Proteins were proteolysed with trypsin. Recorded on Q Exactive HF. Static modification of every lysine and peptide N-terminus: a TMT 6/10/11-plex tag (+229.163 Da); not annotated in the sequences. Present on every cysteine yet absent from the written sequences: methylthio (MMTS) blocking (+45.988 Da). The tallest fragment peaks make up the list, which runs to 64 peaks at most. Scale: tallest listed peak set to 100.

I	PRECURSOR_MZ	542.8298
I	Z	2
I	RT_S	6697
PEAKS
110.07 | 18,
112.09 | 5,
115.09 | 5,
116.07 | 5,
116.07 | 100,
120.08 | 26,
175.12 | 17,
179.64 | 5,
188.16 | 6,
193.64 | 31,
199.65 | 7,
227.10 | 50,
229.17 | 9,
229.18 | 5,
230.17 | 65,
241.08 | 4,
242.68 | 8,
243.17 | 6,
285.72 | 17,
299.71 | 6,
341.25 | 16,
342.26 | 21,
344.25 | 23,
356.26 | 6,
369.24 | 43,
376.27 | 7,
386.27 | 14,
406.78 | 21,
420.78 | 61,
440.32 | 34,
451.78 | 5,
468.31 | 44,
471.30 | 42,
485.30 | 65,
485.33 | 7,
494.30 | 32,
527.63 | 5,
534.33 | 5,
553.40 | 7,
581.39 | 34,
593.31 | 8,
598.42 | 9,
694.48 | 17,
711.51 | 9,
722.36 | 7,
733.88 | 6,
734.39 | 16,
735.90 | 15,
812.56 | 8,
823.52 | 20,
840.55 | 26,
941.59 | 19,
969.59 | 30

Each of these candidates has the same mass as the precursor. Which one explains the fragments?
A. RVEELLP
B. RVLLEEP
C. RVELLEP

Candidate B, RVLLEEP. Matches (b and y ions) = 5 for A, 10 for B and 7 for C.

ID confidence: 99%
Peak assignments: 112.09 -> imm(R-NH3) | 116.07 -> y1+ | 227.10 -> y2-H2O+ | 230.17 -> intact tag | 356.26 -> b4++ | 386.27 -> b1+ | 420.78 -> b5++ | 468.31 -> b2-NH3+ | 485.30 -> b6++ | 485.33 -> b2+ | 581.39 -> b3-NH3+ | 598.42 -> b3+ | 694.48 -> b4-NH3+ | 711.51 -> b4+ | 812.56 -> a5+ | 823.52 -> b5-NH3+ | 840.55 -> b5+ | 941.59 -> a6+ | 969.59 -> b6+